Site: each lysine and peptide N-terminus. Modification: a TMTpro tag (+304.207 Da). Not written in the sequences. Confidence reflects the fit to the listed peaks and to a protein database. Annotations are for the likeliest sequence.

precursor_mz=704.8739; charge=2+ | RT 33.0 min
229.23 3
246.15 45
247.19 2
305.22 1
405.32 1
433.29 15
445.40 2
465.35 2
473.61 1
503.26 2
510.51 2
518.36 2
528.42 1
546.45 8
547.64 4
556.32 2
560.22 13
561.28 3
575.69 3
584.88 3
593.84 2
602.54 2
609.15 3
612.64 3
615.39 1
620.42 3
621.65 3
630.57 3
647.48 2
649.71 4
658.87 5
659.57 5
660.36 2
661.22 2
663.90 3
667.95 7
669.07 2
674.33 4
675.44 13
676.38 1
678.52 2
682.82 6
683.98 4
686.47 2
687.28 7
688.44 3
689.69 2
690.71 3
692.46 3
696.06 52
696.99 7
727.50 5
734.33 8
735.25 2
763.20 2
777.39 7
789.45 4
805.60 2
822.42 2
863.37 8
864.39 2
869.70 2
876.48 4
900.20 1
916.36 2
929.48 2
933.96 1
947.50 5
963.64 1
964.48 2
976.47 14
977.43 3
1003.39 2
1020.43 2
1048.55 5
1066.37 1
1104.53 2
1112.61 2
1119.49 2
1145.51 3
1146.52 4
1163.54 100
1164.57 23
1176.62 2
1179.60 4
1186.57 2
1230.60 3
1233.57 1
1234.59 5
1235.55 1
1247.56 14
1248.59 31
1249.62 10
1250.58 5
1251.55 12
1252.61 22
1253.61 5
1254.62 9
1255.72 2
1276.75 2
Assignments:
246.15 → y2 +AR
620.42 → y6
734.33 → y7 +N
863.37 → y8 +E
976.47 → y9 +I
433.29 → b1 +Q
546.45 → b2 +I
675.44 → b3 +E
789.45 → b4 +N
876.48 → b5 +S
947.50 → b6 +A
1048.55 → b7 +T
1163.54 → b8 +D
1234.59 → b9 +A
1145.51 → b8-H2O
1146.52 → b8-NH3
647.48 → a3
696.06 → parent-H2O^2
547.64 → b2 isotope
676.38 → b3 isotope
735.25 → y7 isotope
864.39 → y8 isotope
977.43 → y9 isotope
1164.57 → b8 isotope
1235.55 → b9 isotope
Proposed sequence: QIENSATDAR
Estimated probability: 0.99
Modifications: only the fixed ones
Elemental formula: C51[13C]7H98N16[15N]2O22
Calculated monoisotopic mass: 1407.7279 Da
Precursor mass error: +3.8 ppm
Matched intensity: 53%
Neutral mass: 1407.733 Da

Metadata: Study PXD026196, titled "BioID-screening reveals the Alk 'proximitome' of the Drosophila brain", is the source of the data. Sample: Drosophila melanogaster. Sample details: material: larval brain; extract: streptavidin pull-down of biotinylated proteins. Proteins were digested with trypsin. The instrument was Orbitrap Fusion Lumos, and the fragmentation method was CID. Fragment tolerance: 0.5 m/z.